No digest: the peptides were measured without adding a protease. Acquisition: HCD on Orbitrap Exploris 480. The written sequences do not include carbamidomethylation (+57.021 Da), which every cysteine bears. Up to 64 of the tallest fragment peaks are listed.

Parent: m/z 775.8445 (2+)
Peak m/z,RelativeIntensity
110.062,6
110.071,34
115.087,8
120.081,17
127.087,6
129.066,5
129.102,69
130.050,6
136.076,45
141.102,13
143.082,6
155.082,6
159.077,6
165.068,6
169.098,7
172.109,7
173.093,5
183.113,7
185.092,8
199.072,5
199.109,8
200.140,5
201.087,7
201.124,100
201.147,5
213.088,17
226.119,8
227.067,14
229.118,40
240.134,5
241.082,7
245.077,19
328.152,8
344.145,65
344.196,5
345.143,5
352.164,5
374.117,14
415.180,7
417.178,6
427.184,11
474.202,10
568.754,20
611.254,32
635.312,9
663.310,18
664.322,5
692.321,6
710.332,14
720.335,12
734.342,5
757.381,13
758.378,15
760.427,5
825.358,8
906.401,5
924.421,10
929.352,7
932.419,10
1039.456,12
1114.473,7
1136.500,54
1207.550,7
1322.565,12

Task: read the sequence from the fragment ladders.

Precursor m/z = 775.8445, charge = 2+, neutral mass = 1549.674 Da.

y ions read from the C-terminal end; the starting point is water plus a proton (19.018):
y? 417.178: +398.160 = residues left unassigned
y? 474.202: +57.024 = G
y? 611.254: +137.052 = H
y? 710.332: +99.078 = V
y? 825.358: +115.026 = D
y? 924.421: +99.063 = V
y? 1039.456: +115.035 = D
y? 1136.500: +97.044 = P
y? 1207.550: +71.050 = A
y? 1322.565: +115.015 = D
Step from the last y ion to MH+: 228.12 = a gap (could be D + L/I, or E + V, in either order)

Start at 1.007 (a proton) and follow the b series from the N-terminus:
b2 229.118: +228.111 = a gap (could be D + L/I, or E + V, or M + P, in either order)
b3 344.145: +115.027 = D
b4 415.180: +71.035 = A

These steps get as far as <228.111>DAPDVDVHG<398.160>, leaving the gaps open.

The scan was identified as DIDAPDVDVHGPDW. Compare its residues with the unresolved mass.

DI accounts for the 228.111 gap (calc. 228.111).
PDW accounts for the 398.160 gap (calc. 398.159).
Calculated mass 1549.669 Da; observed 1549.674 Da.

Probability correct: 99%
Marked peaks:
immonium H	110.071
internal GP-CO	127.087
internal AP-CO	141.102
internal GP	155.082
internal AP	169.098
internal PD-CO	185.092
a2+	201.124
internal PD	213.088
b2+	229.118
b3+	344.145
internal DVH	352.164
b4+	415.180
y3+	417.178
internal PDVD	427.184
y4+	474.202
y10++	568.754
y5+	611.254
internal PDVDVH	663.310
y6-H2O+	692.321
y6+	710.332
y7+	825.358
y8-H2O+	906.401
y8+	924.421
y9+	1039.456
y10+	1136.500
y11+	1207.550
y12+	1322.565